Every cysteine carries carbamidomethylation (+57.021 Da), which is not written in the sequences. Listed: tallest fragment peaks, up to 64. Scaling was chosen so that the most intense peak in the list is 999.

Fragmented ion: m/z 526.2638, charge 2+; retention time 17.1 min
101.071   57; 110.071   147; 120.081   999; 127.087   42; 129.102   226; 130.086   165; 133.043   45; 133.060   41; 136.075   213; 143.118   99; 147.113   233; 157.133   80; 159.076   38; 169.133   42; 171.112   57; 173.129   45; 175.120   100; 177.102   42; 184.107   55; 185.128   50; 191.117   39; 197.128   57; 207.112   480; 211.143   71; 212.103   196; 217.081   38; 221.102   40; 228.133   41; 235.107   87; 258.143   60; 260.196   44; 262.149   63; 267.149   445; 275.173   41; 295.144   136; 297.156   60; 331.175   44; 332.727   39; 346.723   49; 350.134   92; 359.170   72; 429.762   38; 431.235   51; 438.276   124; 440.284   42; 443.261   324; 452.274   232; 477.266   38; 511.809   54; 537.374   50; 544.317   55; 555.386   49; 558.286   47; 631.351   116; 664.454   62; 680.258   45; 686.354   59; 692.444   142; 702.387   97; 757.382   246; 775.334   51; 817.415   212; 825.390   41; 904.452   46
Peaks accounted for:
- 147.113: y1 +K
- 275.173: y2 +Q
- 443.261: y4 +PA
- 558.286: y5 +D
- 757.382: y7 +AQ
- 904.452: y8 +F
- 295.144: b2 +FF
- 129.102: y1-H2O
- 130.086: y1-NH3
- 258.143: y2-NH3
- 267.149: a2
- 297.156: internal-PAQ
- 101.071: immonium Q
- 120.081: immonium F
Proposed sequence: FFAQDPAQK
ID confidence: secure, 99%
Mods: none
Formula: C49H70N12O14
Error: -0.4 ppm
Intensity explained: 43%
Bonds covered: 6 of 8
Measured neutral mass: 1050.513 Da

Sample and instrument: The sample derives from Arabidopsis thaliana. Conditions of this sample: material: anthers; time: flower stage 12-15; genotype: QQS overexpression (35S:QQS-Flag); extract: anti-FLAG immunoprecipitation. Protein digestion was performed with trypsin. These are HCD spectra acquired on LTQ.